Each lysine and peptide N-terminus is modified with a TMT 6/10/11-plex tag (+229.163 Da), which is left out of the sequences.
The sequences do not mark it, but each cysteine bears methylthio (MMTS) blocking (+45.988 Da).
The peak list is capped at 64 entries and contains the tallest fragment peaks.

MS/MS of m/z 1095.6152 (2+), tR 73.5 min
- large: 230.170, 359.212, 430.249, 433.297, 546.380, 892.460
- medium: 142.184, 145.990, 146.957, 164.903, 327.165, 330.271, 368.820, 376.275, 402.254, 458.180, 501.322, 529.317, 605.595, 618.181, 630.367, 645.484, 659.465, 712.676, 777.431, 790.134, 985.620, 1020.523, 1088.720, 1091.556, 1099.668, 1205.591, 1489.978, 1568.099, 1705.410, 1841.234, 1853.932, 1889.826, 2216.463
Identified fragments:
230.170	cleaved tag
327.165	internal-PTQ
359.212	b1+
376.275	y1+
402.254	a2+
430.249	b2+
433.297	y2+
501.322	a3+
529.317	b3+
546.380	y3+
630.367	b4+
659.465	y4+
777.431	b5+
892.460	b6+
985.620	y7+
1020.523	b7+
1091.556	b8+
1099.668	y8+
1205.591	b9+
Likeliest peptide: EAVTFDQANPTQILGK
Posterior probability: 99%
PTMs: only the fixed ones; Formula: C92[13C]8H162N22[15N]2O30; Precursor error: +2.8 ppm; Share of listed intensity explained: 74%; Bonds covered: 13 of 15; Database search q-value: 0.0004; Protein match: Phospholipase A-2-activating protein (PLAA, G1T9I3); Species: Oryctolagus cuniculus; Observed mass: 2189.216 Da; Residues whose order the peaks leave open: P10-Q12

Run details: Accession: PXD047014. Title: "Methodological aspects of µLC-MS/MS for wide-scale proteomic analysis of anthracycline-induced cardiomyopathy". Biological source: Oryctolagus cuniculus. LV myocardium lysed in SDC/urea, TCEP/MMTS, acetone precipitation, Lys-C/trypsin digestion, TMT 10-plex labelling and pooling, high-pH reversed-phase fractionation, microflow (HALO C18, 1 mm) or nanoflow LC on Q Exactive Plus, positive mode MS2. Recorded for this sample: strain: New Zealand White; material: left ventricular myocardium; tmt channels: daunorubicin-treated and saline control, 3 animals each. Digestion protease: trypsin. Fragmentation: HCD.